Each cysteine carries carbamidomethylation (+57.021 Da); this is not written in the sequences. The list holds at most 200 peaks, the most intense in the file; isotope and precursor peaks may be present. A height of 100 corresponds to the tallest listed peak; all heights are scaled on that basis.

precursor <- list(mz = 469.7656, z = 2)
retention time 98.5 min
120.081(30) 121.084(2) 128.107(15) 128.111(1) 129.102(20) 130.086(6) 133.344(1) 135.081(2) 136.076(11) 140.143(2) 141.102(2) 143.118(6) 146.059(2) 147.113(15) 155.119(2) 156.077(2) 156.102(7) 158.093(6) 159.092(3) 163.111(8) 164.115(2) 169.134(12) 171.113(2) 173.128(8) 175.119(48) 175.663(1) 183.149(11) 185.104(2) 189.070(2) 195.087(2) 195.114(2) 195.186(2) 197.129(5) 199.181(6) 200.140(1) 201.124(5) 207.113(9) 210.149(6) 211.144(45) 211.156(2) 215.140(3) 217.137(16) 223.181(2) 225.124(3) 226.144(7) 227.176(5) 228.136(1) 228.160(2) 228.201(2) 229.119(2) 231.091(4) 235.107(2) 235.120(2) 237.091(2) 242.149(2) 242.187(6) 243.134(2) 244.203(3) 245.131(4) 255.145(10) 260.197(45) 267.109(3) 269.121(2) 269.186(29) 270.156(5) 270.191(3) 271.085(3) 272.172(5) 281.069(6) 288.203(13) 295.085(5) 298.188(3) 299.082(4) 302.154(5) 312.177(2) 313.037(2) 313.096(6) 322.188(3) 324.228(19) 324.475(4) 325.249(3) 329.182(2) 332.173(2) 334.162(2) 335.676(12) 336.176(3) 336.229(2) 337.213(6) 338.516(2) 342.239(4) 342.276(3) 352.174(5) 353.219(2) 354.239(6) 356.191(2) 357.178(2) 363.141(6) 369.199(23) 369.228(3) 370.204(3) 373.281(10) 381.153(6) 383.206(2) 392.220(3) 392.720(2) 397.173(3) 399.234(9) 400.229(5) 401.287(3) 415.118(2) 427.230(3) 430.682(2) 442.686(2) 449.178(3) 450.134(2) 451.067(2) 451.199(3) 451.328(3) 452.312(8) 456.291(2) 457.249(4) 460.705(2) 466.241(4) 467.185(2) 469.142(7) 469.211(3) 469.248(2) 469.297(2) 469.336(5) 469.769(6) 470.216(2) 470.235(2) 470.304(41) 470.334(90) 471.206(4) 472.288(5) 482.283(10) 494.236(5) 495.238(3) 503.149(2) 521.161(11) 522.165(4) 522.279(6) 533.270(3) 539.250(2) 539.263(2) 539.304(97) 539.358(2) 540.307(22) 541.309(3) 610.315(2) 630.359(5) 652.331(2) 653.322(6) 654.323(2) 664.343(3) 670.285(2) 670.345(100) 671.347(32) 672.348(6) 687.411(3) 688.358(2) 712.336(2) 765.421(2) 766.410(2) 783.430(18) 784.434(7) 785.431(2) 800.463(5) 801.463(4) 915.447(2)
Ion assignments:
128.107 → a1
143.118 → int(GI-CO)
156.102 → b1
158.093 → y1-NH3
171.113 → int(GI)
175.119 → y1
189.070 → int(MG)
195.087 → int(GH)
217.137 → int(IM-CO)
228.136 → int(GIG)
245.131 → int(IM)
269.186 → b2
270.156 → y5^2
270.191 → b2 isotope
302.154 → int(IMG)
312.177 → y2
335.676 → y6^2
336.176 → y6^2 isotope
352.174 → y3-NH3
369.199 → y3
370.204 → y3 isotope
392.220 → y7^2
392.720 → y7^2 isotope
400.229 → b3
457.249 → b4
469.769 → p^2
482.283 → y4
522.279 → y5-NH3
539.304 → y5
540.307 → y5 isotope
541.309 → y5 2nd isotope
653.322 → y6-NH3
654.323 → y6-NH3 isotope
670.345 → y6
671.347 → y6 isotope
672.348 → y6 2nd isotope
766.410 → y7-NH3
783.430 → y7
784.434 → y7 isotope
785.431 → y7 2nd isotope
Likeliest peptide: (ac)-LIMGIGHR
P(correct): 0.90
Precursor error: -0.1 ppm
Share of listed intensity explained: 42%
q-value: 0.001
Taxon: Homo sapiens
Neutral mass: 937.517 Da
Residues the ladder does not order: none

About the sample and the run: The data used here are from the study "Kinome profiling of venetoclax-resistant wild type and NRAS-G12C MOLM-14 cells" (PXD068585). The material is from Homo sapiens. The study asks how acute myeloid leukemia cells become resistant to venetoclax and gilteritinib, with RAS pathway stimulation as the suspected cause. Kinome profiling by multiplexed kinase inhibitor bead enrichment compared MOLM-14 cells with wild type or G12C-mutant NRAS, either treatment-naive or venetoclax resistant. Experimental condition: strain: MOLM-14; material: cells; genotype: NRAS G12C; extract: multiplexed kinase inhibitor bead enrichment. Proteins were digested with trypsin. Fragmentation: HCD; instrument: Q Exactive HF.